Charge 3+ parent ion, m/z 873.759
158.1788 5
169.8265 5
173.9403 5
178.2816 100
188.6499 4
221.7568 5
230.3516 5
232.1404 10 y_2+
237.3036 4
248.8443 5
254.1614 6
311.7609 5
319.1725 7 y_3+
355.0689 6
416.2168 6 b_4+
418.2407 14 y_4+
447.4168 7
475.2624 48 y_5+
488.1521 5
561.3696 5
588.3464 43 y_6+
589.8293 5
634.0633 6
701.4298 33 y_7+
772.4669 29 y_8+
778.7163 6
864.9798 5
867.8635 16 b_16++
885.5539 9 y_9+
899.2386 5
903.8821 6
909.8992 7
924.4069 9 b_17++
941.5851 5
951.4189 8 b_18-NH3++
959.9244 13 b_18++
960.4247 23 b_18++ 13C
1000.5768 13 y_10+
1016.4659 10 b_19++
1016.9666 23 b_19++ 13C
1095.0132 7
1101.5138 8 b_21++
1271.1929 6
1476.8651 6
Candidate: TSNLQGTHFNDSSTEDIAIIGVSGR (prob. 90%)
Formula: C109H175N33O42
Theoretical neutral mass: 2618.2572 Da
Matched intensity: 58%
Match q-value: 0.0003
Precursor neutral mass: 2618.255 Da

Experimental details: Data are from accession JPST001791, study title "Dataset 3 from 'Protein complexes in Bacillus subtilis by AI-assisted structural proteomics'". Sampled organism(s): Bacillus subtilis subsp. subtilis str. 168. Sample conditions: strain: 168; material: cells, soluble proteome; treatment: in-cell crosslinking with DSSO; extract: crosslinked peptides enriched by cation exchange and size exclusion chromatography. Protease used: trypsin. Data acquired on Orbitrap Fusion Lumos.